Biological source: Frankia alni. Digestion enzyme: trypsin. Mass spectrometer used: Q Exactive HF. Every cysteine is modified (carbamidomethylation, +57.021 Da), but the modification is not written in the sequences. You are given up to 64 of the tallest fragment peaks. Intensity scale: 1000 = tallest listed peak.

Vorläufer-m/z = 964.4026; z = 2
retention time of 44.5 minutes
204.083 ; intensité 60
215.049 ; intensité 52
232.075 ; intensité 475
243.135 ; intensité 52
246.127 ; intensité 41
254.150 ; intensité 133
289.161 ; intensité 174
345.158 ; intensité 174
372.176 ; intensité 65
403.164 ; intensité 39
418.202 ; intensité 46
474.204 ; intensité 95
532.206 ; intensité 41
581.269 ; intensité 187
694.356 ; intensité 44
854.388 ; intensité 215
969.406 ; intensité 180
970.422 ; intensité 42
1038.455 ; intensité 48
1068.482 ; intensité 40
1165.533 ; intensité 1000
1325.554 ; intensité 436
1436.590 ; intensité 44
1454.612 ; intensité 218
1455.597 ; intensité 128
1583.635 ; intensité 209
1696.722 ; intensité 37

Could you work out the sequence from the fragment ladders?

The precursor appears at m/z 964.4026 with charge 2+; its neutral mass is 1926.791 Da.

Reading the y ions from the C-terminus, with water plus a proton (19.018) as the start:
y(n) 289.161: +270.143 = possibly N + R (order not shown)
y(n) 418.202: +129.041 = E
y(n) 581.269: +163.067 = Y
y(n) 694.356: +113.087 = L/I
y(n) 854.388: +160.032 = C(+57.02)
y(n) 969.406: +115.018 = D
y(n) 1068.482: +99.076 = V
y(n) 1165.533: +97.051 = P
y(n) 1325.554: +160.021 = C(+57.02)
y(n) 1454.612: +129.058 = E
y(n) 1583.635: +129.023 = E
y(n) 1696.722: +113.087 = L/I
Remaining mass between the last y ion and MH+: 231.08 = possibly A + C(+57.02) (order not shown)

b series | from N-terminus | start H+ (1.007):
b2 232.075: +231.068 = possibly A + C(+57.02) (order not shown)
b3 345.158: +113.083 = L/I
b4 474.204: +129.046 = E

That gives {231.068}LEECPVDCLYE{270.143}; these steps do not settle the rest. Each L may be isoleucine.

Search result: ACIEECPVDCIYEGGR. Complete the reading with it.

231.068 Da is AC(+57.02), whose residues add up to 231.068.
270.143 Da is GGR, whose residues add up to 270.144.
Calculated mass 1926.791 Da; observed 1926.791 Da.

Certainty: very high
Identified fragments: a2 at 204.083; b2 at 232.075; internal IE at 243.135; y3 at 289.161; b3 at 345.158; internal IEE at 372.176; internal CIE at 403.164; y4 at 418.202; b4 at 474.204; internal CIEE at 532.206; y5 at 581.269; y6 at 694.356; y7 at 854.388; y8 at 969.406; y9 at 1068.482; y10 at 1165.533; y11 at 1325.554; y12-H2O at 1436.590; y12 at 1454.612; y13 at 1583.635; y14 at 1696.722